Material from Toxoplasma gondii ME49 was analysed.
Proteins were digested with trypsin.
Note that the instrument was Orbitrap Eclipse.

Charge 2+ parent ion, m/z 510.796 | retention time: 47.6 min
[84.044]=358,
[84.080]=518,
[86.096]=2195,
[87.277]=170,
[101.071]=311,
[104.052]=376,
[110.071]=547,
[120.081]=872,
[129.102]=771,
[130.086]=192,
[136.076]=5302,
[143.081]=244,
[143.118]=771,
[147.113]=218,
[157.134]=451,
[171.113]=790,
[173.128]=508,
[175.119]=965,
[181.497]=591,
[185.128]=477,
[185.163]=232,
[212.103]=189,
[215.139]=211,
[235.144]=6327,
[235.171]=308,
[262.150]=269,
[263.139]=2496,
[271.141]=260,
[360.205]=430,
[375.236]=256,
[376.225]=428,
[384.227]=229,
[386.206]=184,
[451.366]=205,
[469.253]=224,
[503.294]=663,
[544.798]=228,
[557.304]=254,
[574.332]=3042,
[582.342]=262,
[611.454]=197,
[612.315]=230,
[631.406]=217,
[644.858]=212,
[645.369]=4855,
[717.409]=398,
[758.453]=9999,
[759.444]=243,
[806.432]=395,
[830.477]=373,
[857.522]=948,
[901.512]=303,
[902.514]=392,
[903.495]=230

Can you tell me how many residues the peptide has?
9 residues in total.

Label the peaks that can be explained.
Q-NH3 immonium 84.04; L/I immonium 86.10; Q immonium 101.07; Y immonium 136.08; AA internal 143.08; LA-CO internal 157.13; y1 175.12; LA internal 185.13; a2 235.14; y2 262.15; b2 263.14; AAQ internal 271.14; y3 375.24; b3 376.23; LAAQ internal 384.23; y4 503.29; y5-NH3 557.30; y5 574.33; y6 645.37; y7 758.45; b7 759.44; y8 857.52

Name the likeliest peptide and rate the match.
{"YVLAAQLSR": "99%"}

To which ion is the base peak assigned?
What appears at m/z 758.453 is y7, namely the last 7 residues (LAAQLSR), charge 1+.

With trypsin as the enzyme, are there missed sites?
There are none.

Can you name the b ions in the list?
b2, b3 and b7.

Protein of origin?
Dense granule protein GRA14 (GRA14, A0A125YK96), residues 116 to 124.